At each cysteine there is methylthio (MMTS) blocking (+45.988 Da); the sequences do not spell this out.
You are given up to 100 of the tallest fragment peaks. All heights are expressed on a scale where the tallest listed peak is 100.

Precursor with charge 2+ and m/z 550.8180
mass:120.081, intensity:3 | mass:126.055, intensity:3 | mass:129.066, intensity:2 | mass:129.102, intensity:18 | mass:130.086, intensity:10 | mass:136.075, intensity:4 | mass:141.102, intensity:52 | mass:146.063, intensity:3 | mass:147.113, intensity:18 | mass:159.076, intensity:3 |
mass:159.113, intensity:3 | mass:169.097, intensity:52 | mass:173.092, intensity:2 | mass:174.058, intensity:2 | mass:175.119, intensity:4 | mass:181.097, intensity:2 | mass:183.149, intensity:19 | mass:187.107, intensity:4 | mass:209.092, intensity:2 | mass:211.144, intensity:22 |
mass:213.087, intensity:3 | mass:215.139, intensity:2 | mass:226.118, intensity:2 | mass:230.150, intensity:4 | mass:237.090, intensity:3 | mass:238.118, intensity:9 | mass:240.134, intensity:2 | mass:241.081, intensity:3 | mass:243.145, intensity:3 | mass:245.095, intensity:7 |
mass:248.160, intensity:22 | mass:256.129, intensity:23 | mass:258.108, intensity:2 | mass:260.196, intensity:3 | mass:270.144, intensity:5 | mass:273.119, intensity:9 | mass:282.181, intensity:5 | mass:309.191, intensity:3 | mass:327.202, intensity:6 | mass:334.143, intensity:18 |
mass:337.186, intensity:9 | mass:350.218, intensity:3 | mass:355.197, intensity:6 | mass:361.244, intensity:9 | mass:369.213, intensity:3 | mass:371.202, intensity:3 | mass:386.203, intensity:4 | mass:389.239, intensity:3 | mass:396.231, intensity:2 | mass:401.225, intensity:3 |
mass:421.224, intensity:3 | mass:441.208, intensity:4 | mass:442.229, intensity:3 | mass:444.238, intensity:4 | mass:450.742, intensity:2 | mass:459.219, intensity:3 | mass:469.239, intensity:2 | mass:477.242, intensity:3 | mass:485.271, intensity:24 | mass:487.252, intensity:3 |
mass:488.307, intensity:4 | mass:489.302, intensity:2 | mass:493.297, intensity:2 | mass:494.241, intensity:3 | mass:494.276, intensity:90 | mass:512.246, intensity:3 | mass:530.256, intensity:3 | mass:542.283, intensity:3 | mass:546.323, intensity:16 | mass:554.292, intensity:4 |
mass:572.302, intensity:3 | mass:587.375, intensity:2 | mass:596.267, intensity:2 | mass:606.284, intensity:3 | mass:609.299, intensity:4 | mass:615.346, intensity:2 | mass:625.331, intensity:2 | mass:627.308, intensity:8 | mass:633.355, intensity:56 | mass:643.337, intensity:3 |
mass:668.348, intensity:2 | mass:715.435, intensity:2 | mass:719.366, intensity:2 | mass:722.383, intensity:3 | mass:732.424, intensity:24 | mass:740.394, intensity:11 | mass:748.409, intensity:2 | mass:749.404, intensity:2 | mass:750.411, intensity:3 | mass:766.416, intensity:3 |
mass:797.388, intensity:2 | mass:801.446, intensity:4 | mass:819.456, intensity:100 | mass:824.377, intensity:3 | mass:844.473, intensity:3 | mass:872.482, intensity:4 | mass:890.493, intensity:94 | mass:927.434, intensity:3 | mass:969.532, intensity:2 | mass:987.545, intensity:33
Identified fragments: 147.113 y1, 248.160 y2, 361.244 y3, 489.302 y4, 546.323 y5, 633.355 y6, 732.424 y7, 819.456 y8, 890.493 y9, 987.545 y10, 494.276 y10(2+), 211.144 b2, 282.181 b3, 369.213 b4, 740.394 b8, 129.102 y1-H2O, 130.086 y1-NH3, 230.150 y2-H2O, 615.346 y6-H2O, 801.446 y8-H2O, 401.225 y8-H2O(2+), 872.482 y9-H2O, 969.532 y10-H2O, 485.271 y10-H2O(2+), 722.383 b8-H2O, 183.149 a2, 141.102 internal PA-CO, 159.076 internal AS, 159.113 internal SV-CO, 169.097 internal PA, 187.107 internal SV, 215.139 internal IT, 238.118 internal PAS-H2O, 256.129 internal PAS, 273.119 internal SGQ, 355.197 internal PASV, 386.203 internal SGQI, 442.229 internal PASVS
What it could be:
1. IPASVSGQITK (confident)
PTMs: none
Chemical formula: C48H85N13O16
Calculated mass: 1099.6237 Da
Error: -2.1 ppm
Intensity explained: 79%
Protein: AIG1-type G domain-containing protein (AXG93_3296s1110, A0A176WM66)
Position in protein: 1348-1358

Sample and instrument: Sample origin: Marchantia polymorpha. Digest: trypsin. Instrument used: Orbitrap Exploris 480. Fragmentation used: HCD.